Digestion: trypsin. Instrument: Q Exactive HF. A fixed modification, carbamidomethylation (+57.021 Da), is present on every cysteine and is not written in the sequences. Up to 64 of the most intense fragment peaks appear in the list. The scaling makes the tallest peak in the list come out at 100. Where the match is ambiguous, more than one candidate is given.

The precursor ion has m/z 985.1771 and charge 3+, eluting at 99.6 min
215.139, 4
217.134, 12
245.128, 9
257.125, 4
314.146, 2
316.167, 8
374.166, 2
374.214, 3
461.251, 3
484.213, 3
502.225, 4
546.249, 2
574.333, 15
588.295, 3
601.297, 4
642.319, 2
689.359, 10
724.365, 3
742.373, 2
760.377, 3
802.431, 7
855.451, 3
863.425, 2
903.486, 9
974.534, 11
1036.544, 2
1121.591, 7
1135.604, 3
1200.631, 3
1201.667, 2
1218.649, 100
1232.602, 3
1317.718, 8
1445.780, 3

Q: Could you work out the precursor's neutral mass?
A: Neutral mass: 2952.509 Da; formula: (m/z − 1.00728) × 3.

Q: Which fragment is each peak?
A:
mz,ion
374.214,y4
461.251,y5 +S
574.333,y6 +L
689.359,y7 +D
802.431,y8 +L
903.486,y9 +T
974.534,y10 +A
1121.591,y11 +F
1218.649,y12 +P
1317.718,y13 +V
1445.780,y14 +Q
215.139,b2 +IT
588.295,b6
760.377,b8 +AT
1036.544,b10 +LY
1135.604,b11 +V
1200.631,y12-H2O
642.319,b7-NH3
742.373,b8-H2O
855.451,b9-H2O
217.134,int PF-CO
245.128,int PF
257.125,int NAA
314.146,int GGAQ
316.167,int PFA
374.166,int STNA

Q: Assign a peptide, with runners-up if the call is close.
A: ITSTNAATLYVTSGGAQVPFATLDLSGAAR
Confidence in the match: 99%
Competing matches: -

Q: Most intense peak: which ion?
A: The peak at m/z 1218.649 is assigned to y12, which represents the last 12 residues (PFATLDLSGAAR), charge 1+.

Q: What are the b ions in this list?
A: b2, b6, b8, b10 and b11.